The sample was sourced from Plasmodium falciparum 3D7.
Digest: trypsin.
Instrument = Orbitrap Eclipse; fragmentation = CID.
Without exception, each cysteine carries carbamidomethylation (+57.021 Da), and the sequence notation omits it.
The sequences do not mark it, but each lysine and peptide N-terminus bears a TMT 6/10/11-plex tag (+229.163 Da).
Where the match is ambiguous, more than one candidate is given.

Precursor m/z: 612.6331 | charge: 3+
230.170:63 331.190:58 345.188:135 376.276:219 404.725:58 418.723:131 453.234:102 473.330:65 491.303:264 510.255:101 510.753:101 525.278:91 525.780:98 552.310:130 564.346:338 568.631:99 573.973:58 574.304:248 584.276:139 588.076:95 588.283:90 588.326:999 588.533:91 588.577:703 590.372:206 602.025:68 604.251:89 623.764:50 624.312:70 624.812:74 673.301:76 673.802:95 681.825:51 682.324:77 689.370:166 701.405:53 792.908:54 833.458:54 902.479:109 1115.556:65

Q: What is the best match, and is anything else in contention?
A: NHAHFS(+79.97)NEVDK (99%)

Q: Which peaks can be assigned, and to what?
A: 230.170: cleaved tag | 345.188: b4(2+) | 376.276: y1 | 418.723: b5(2+) | 453.234: b6-H3PO4(2+) | 491.303: y2 | 510.255: b7-H3PO4(2+) | 510.753: b7-H3PO4(2+) iso1 | 525.278: y7-H3PO4(2+) | 525.780: y7-H3PO4(2+) iso1 | 552.310: b3 | 590.372: y3 | 623.764: b8(2+) | 624.312: b9-H3PO4(2+) | 624.812: b9-H3PO4(2+) iso1 | 673.301: b9(2+) | 673.802: b9(2+) iso1 | 681.825: b10-H3PO4(2+) | 682.324: b10-H3PO4(2+) iso1 | 689.370: b4 | 701.405: y4-H2O | 833.458: y5 | 902.479: y6-H3PO4